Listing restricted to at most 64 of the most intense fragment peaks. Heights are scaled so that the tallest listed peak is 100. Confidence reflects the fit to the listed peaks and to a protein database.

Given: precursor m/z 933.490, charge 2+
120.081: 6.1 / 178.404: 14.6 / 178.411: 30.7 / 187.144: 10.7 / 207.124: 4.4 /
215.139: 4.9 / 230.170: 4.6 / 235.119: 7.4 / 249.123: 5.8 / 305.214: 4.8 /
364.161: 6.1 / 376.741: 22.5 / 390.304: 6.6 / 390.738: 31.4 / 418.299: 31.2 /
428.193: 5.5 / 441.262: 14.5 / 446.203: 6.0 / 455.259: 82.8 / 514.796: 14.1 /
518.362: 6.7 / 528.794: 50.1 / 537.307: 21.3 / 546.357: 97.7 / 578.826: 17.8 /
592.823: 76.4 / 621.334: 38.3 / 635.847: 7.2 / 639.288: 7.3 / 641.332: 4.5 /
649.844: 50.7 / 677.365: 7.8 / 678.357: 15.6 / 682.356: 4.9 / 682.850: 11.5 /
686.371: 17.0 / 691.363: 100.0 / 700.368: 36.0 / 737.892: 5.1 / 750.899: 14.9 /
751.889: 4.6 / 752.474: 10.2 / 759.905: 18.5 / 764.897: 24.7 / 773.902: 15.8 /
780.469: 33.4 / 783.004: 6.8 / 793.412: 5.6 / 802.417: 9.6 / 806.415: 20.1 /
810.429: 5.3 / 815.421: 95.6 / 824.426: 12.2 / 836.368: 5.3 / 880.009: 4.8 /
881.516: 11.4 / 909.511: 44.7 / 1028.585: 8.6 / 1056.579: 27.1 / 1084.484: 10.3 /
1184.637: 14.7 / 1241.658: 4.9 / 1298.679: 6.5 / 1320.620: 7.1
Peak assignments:
1320.620: y12
418.299: b1
546.357: b2
780.469: b4
909.511: b5
1056.579: b6
1184.637: b7
592.823: b7²⁺
1241.658: b8
621.334: b8²⁺
1298.679: b9
649.844: b9²⁺
700.368: b10²⁺
773.902: b11²⁺
824.426: b12²⁺
641.332: b9-NH3²⁺
691.363: b10-H2O²⁺
764.897: b11-H2O²⁺
815.421: b12-H2O²⁺
390.304: a1
518.362: a2
752.474: a4
881.516: a5
1028.585: a6
187.144: TI-CO internal
207.124: PH-CO internal
215.139: TI internal
235.119: PH internal
249.123: TF internal
364.161: PHE internal
639.288: PHEFQ internal
120.081: imm F
305.214: whole tag
Matches: {"[TMTpro]-LQPHEFQGGTFTIS": "99%"}
Modified residues: a TMTpro tag on the N-terminus; Theoretical neutral mass: 1864.9644 Da; Matched intensity: 63%; Source protein: Dihydrolipoyllysine-residue acetyltransferase component of pyruvate dehydrogenase complex, mitochondrial (DLAT, P10515); Residues: 553-566; Organism: Homo sapiens; Precursor neutral mass: 1864.965 Da; Order not shown by the fragments: P3-H4, I13-S14

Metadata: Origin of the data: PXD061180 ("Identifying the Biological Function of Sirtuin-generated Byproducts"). Organism(s): Homo sapiens. Sample details: strain: HCT116; material: cell lysate; extract: soluble fraction after 48-58 °C heat gradient; multiplexed treatments: water control, O-acetyl-ADP-ribose, ADP-ribose, nicotinamide, NAD, AMP (1 mM each). Protease for the digest: trypsin. Setup: Orbitrap Fusion Lumos, HCD.